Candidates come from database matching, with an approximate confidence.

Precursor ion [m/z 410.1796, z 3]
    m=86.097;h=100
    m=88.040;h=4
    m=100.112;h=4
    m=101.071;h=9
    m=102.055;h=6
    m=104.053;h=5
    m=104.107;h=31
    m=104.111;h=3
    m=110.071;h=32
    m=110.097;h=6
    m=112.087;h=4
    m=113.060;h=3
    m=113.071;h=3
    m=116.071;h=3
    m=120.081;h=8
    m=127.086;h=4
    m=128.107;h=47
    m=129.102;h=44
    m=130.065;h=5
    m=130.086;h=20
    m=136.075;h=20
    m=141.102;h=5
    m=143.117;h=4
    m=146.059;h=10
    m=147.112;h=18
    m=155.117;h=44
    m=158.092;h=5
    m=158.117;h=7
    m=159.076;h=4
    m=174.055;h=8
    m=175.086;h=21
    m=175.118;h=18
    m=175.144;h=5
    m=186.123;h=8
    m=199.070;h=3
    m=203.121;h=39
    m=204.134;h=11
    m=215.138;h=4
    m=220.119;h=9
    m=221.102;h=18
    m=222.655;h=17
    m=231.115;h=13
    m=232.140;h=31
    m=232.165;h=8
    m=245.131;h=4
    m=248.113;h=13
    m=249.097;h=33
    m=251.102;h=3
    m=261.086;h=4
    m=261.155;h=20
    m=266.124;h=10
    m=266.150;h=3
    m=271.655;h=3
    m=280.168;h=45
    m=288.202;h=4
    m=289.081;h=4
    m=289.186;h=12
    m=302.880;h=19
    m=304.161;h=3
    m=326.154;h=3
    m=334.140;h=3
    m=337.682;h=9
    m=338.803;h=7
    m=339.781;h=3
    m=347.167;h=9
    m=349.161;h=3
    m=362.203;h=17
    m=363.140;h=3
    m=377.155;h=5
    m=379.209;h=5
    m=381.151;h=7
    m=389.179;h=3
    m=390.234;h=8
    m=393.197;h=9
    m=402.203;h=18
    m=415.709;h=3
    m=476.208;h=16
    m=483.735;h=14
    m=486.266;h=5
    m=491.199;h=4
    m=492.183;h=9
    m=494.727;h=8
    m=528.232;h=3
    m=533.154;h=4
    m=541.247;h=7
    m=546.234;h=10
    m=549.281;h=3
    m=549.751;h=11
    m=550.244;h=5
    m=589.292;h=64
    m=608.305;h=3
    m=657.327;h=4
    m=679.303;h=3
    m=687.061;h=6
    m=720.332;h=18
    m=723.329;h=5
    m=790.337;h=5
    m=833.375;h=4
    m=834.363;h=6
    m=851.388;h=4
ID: M[+15.9949]DYEDDRLR
Confidence: almost certain
Molecular formula: C49H77N15O20S; Calculated mass: 1227.5190 Da; Error: -1.7 ppm; Explained intensity: 25%; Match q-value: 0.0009; Order not fixed by the main ion series: none
Fragment assignments: imm(L/I) 86.097, imm(D) 88.040, imm(E) 102.055, imm(M) 104.053, imm(R-NH3) 112.087, imm(Y) 136.075, y1-NH3 158.092, y1 175.118, b2-CH4SO 199.070, y3(2+) 222.655, y4-NH3(2+) 271.655, y4(2+) 280.168, y2 288.202, y5(2+) 337.682, y6-H2O(2+) 393.197, y6(2+) 402.203, y7(2+) 483.735, y8(2+) 541.247, y5-NH3 657.327

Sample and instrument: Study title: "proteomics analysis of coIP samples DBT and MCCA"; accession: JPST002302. The sample is from Mus musculus. Recorded for this sample: treatment: anti-MCCA antibody pull-down. enzyme=trypsin. Fragmentation: HCD; instrument: Q Exactive.